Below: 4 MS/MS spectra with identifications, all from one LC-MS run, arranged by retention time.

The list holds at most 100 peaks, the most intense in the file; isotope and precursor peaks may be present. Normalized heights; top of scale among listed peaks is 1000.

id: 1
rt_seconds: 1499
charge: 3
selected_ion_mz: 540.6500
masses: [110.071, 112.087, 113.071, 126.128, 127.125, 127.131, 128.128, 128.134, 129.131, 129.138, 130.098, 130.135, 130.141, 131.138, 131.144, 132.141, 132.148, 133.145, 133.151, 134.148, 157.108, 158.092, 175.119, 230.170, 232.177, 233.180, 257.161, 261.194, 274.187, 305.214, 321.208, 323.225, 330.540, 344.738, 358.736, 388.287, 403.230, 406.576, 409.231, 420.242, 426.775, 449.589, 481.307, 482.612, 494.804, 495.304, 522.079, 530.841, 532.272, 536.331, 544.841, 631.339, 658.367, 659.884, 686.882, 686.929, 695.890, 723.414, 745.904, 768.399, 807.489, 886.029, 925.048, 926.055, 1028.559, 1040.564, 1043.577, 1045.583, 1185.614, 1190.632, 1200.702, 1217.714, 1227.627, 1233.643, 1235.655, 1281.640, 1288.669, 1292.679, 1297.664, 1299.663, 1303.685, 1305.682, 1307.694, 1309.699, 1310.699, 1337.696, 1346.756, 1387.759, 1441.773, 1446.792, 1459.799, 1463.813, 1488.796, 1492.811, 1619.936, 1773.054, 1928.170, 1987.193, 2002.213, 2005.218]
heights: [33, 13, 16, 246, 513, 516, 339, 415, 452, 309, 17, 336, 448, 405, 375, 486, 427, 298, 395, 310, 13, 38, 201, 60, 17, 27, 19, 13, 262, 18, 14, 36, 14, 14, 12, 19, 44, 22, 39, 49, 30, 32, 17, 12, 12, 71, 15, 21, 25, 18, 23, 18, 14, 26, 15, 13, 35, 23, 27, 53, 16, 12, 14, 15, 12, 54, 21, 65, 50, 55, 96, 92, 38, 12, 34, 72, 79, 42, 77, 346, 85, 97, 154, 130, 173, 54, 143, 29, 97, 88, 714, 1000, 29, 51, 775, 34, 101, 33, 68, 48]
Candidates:
1) [TMTpro]-DK[TMTpro]HVEEVR, very strong, 99%
Identified fragments: 1619.936 [p], 127.131 [reporter], 127.125 [reporter], 132.141 [reporter], 129.131 [reporter], 130.141 [reporter], 132.148 [reporter], 128.134 [reporter], 131.138 [reporter], 133.151 [reporter], 131.144 [reporter], 128.128 [reporter], 130.135 [reporter], 134.148 [reporter], 129.138 [reporter], 133.145 [reporter], 274.187 [y2], 126.128 [reporter], 175.119 [y1], 1346.756 [b6], 1200.702 [y7], 1217.714 [b5], 495.304 [b3^2+], 768.399 [y6], 420.242 [b1], 403.230 [y3], 158.092 [y1-NH3], 110.071 [imm H], 426.775 [b2^2+], 532.272 [y4], 544.841 [b4^2+], 723.414 [b7^2+], 257.161 [y2-NH3], 305.214 [whole tag], 536.331 [b4-NH3^2+], 631.339 [y5], 157.108 [y1-H2O], 112.087 [imm R-NH3]

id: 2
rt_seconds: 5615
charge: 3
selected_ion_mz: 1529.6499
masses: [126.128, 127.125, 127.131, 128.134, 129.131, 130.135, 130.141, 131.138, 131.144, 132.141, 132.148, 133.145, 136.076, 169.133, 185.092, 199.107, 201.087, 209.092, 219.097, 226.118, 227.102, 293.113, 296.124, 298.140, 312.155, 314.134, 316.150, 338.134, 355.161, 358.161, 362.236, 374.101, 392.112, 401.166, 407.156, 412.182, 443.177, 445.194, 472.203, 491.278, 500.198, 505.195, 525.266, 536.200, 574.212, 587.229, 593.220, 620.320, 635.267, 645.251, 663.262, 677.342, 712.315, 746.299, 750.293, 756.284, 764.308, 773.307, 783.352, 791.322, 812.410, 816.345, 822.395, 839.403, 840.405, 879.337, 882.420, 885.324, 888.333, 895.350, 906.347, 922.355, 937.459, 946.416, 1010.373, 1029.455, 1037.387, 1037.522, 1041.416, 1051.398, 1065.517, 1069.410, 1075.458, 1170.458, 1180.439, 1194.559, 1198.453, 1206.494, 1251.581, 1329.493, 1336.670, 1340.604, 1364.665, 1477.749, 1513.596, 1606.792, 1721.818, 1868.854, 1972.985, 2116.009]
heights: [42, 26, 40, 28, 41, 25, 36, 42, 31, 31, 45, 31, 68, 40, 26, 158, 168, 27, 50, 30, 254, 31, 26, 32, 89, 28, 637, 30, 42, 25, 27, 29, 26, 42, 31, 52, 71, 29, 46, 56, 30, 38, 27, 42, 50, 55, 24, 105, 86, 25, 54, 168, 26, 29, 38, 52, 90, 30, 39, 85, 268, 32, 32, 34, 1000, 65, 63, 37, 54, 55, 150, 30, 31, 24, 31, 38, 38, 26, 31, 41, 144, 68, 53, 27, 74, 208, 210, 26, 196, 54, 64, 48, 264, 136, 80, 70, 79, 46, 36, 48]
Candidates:
1) [TMTpro]-GEEGYPQEGILEDM[Oxidation]PVDPSSEAYEMPSEEGYQDYEPEA, strong, 95%
Organism: Rattus norvegicus
Identified fragments: 840.405 [b5], 316.150 [y3], 812.410 [a5], 1364.665 [b10], 227.102 [internal EP], 1194.559 [b8], 1251.581 [b9], 201.087 [y2-H2O], 677.342 [b4], 199.107 [internal EP-CO], 1065.517 [b7], 1477.749 [b11], 620.320 [b3], 312.155 [internal PVD], 635.267 [internal PSSEAY], 1513.596 [y13], 1721.818 [b13], 443.177 [internal PSEE], 1606.792 [b12], 136.076 [imm Y], 1336.670 [a10], 491.278 [b2], 663.262 [internal PSEEGY], 412.182 [internal PQEG], 219.097 [y2], 2116.009 [b17-CH4SO], 1868.854 [b14], 472.203 [internal PSSEA], 132.148 [reporter], 536.200 [internal QDYE], 355.161 [internal PQE], 131.138 [reporter], 401.166 [internal PSSE], 126.128 [reporter], 129.131 [reporter], 127.131 [reporter], 505.195 [internal LEDM[Oxidation]], 130.141 [reporter], 822.395 [b5-H2O], 298.140 [y3-H2O], 407.156 [internal YQD], 293.113 [internal YE], 133.145 [reporter], 937.459 [b6], 132.141 [reporter], 131.144 [reporter], 226.118 [internal PQ], 500.198 [internal PSEEG], 445.194 [y4], 374.101 [internal EDM[Oxidation]-H2O], 128.134 [reporter], 314.134 [internal PSE], 362.236 [b1], 525.266 [internal PQEGI], 209.092 [internal EP-H2O], 392.112 [internal EDM[Oxidation]], 1037.522 [a7], 185.092 [internal PS], 296.124 [internal PSE-H2O], 127.125 [reporter], 358.161 [internal LED], 130.135 [reporter]

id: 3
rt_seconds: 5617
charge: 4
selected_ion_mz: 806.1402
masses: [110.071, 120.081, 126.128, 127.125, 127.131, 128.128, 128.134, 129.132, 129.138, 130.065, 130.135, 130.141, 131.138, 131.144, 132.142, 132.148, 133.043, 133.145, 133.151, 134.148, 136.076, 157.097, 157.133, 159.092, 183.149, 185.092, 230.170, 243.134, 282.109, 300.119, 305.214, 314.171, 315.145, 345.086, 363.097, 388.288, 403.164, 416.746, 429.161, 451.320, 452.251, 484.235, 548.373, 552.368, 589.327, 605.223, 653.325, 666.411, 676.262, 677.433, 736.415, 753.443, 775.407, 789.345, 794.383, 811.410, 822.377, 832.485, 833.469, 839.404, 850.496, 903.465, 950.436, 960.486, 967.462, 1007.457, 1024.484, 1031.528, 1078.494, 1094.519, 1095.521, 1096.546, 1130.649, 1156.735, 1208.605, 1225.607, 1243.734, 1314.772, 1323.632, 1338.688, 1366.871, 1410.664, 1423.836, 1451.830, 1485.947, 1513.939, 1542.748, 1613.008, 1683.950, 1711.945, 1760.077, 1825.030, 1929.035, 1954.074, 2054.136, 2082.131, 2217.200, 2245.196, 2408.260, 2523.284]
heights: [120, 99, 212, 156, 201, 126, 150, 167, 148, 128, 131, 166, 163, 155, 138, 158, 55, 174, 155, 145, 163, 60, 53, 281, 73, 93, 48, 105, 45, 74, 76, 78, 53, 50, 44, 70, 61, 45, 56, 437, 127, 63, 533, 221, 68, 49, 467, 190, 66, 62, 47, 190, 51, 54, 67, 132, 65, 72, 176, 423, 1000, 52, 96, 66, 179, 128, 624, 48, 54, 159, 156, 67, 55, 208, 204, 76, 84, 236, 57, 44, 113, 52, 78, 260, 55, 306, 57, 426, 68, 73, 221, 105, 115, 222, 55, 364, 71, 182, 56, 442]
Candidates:
1) [TMTpro]-M[Oxidation]SNWQGAIDSC[Carbamidomethyl]LEALEMDPSNTK[TMTpro], very strong, 99%
Identified fragments: 850.496 [y5], 1024.484 [b6], 653.325 [b3], 451.320 [y1], 839.404 [b4], 159.092 [imm W], 552.368 [y2], 126.128 [reporter], 1208.605 [b8], 127.131 [reporter], 666.411 [y3], 753.443 [y4], 967.462 [b5], 833.469 [y5-NH3], 133.145 [reporter], 129.132 [reporter], 130.141 [reporter], 131.138 [reporter], 132.148 [reporter], 127.125 [reporter], 133.151 [reporter], 131.144 [reporter], 128.134 [reporter], 129.138 [reporter], 134.148 [reporter], 132.142 [reporter], 811.410 [a4], 130.135 [reporter], 452.251 [b1], 128.128 [reporter], 243.134 [internal LE], 950.436 [b5-NH3], 185.092 [internal PS], 314.171 [internal LEA], 1225.607 [y8], 305.214 [whole tag], 300.119 [internal DPS], 832.485 [y5-H2O], 589.327 [b3-CH4SO], 960.486 [b6-CH4SO], 822.377 [b4-NH3], 403.164 [internal C[Carbamidomethyl]LE], 157.097 [internal PS-CO], 1323.632 [b9], 133.043 [imm C(cam)], 1078.494 [b7-NH3], 315.145 [internal WQ], 903.465 [b5-CH4SO], 1410.664 [b10], 775.407 [b4-CH4SO], 345.086 [internal DSC[Carbamidomethyl]-H2O], 1031.528 [b7-CH4SO], 736.415 [y4-NH3], 282.109 [internal DPS-H2O], 416.746 [y5-H2O^2+], 363.097 [internal DSC[Carbamidomethyl]], 1338.688 [y9]

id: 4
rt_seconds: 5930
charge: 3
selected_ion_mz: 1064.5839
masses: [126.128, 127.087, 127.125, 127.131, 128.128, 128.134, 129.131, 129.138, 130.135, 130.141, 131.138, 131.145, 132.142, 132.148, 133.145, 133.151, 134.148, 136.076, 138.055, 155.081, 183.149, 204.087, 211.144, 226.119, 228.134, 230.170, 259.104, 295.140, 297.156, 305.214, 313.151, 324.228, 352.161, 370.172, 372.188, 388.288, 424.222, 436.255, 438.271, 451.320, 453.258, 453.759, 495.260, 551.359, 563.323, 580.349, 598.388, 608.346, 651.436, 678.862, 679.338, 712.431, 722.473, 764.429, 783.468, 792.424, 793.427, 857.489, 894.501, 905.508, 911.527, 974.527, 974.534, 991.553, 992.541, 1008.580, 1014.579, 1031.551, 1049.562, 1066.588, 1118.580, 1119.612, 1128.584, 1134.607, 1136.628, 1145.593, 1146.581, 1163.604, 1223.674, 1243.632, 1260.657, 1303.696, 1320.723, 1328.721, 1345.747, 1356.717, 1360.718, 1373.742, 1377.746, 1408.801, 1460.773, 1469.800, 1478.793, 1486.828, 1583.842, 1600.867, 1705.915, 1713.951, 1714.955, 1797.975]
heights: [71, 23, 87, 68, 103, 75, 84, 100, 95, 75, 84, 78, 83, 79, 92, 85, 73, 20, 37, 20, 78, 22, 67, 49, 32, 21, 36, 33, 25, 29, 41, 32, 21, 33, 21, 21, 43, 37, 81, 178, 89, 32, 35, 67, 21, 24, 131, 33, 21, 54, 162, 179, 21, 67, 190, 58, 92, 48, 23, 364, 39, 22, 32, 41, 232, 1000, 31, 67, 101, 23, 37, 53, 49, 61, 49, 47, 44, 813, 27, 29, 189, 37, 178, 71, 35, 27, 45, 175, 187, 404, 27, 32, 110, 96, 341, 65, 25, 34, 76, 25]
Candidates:
1) [TMTpro]-MENILSGNPLLNLTGPSQPQANFK[TMTpro], very strong, 99%
Organism: Rattus norvegicus
Identified fragments: 1008.580 [y6], 1163.604 [b8], 905.508 [b5], 1583.842 [b12-NH3], 992.541 [b6], 783.468 [y4], 1260.657 [b9], 1377.746 [y10], 712.431 [y3], 451.320 [y1], 1320.723 [y9], 1373.742 [b10], 679.338 [b3], 598.388 [y2], 1478.793 [y11], 128.128 [reporter], 1049.562 [b7], 129.138 [reporter], 1486.828 [b11], 130.135 [reporter], 133.145 [reporter], 127.125 [reporter], 133.151 [reporter], 129.131 [reporter], 131.138 [reporter], 132.142 [reporter], 438.271 [internal NPLL], 132.148 [reporter], 183.149 [internal PL-CO], 131.145 [reporter], 128.134 [reporter], 130.141 [reporter], 134.148 [reporter], 126.128 [reporter], 127.131 [reporter], 764.429 [a4], 211.144 [internal PL], 1031.551 [b7-H2O], 551.359 [internal PLLNL], 1600.867 [b12], 792.424 [b4], 1119.612 [y7-NH3], 1136.628 [y7], 226.119 [internal QP], 1145.593 [b8-H2O], 1360.718 [y10-NH3], 1146.581 [b8-NH3], 991.553 [y6-NH3], 313.151 [internal PSQ], 911.527 [y5], 436.255 [b1], 1303.696 [y9-NH3], 259.104 [internal SGN], 1345.747 [a10], 1713.951 [b13], 370.172 [internal GPSQ], 295.140 [internal PSQ-H2O], 228.134 [internal NI], 1469.800 [b11-NH3], 324.228 [internal PLL], 305.214 [whole tag], 1243.632 [b9-NH3], 1356.717 [b10-NH3], 1223.674 [y8], 1460.773 [y11-H2O], 1797.975 [b14-NH3], 1705.915 [y13], 297.156 [internal PQA], 127.087 [internal GP-CO], 894.501 [y5-NH3], 974.527 [b6-H2O], 372.188 [internal LSGN], 155.081 [internal GP]

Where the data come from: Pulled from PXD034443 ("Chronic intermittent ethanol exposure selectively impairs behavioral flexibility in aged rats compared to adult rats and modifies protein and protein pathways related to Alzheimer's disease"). The sample material stems from Rattus norvegicus. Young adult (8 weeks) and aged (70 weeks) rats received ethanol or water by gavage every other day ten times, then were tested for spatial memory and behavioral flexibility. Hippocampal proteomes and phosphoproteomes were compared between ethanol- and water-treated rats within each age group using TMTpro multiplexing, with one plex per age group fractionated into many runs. The sample: material: hippocampus; time: young adult (8 weeks old at start); tmt mix: ethanol gavage and water gavage rats; fraction: 20. Cleavage enzyme: trypsin. The data come from Q Exactive HF.